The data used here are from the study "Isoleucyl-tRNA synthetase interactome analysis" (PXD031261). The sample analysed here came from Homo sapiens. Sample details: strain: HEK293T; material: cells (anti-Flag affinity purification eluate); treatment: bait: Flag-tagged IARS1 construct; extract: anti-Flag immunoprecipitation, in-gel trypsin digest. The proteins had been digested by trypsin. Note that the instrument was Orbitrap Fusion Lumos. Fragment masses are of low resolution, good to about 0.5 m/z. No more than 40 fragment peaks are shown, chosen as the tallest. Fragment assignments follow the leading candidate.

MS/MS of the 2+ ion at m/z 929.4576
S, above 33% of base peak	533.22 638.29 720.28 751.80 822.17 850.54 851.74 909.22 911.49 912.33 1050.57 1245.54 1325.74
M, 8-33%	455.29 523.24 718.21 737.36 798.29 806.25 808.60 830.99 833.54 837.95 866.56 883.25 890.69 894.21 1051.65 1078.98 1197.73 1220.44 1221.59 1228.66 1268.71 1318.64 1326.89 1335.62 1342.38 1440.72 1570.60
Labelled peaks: y4 (523.24), y5 (638.29), y6 (737.36), y7 (850.54), y9 (1050.57), y10 (1197.73), y11 (1268.71), y12 (1325.74), y13 (1440.72), b4 (533.22), b8^2 (455.29), b11 (1220.44), b12 (1335.62), b12-NH3 (1318.64), y9 M+1 (1051.65), b11 M+1 (1221.59), y12 M+1 (1326.89)
ID: C(cam)KEN(deam)GAFTVLVDNYVK (confidence 99%)
PTMs: carbamidomethylation on C1 and deamidation on N4
Precursor mass error: +1.5 ppm
Backbone bonds with an ion: 10 of 15
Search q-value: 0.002
Protein match: Isoleucine--tRNA ligase, cytoplasmic (IARS1, P41252)
Protein positions: 299-314
Order taken from the database: C1-E3, N13-K16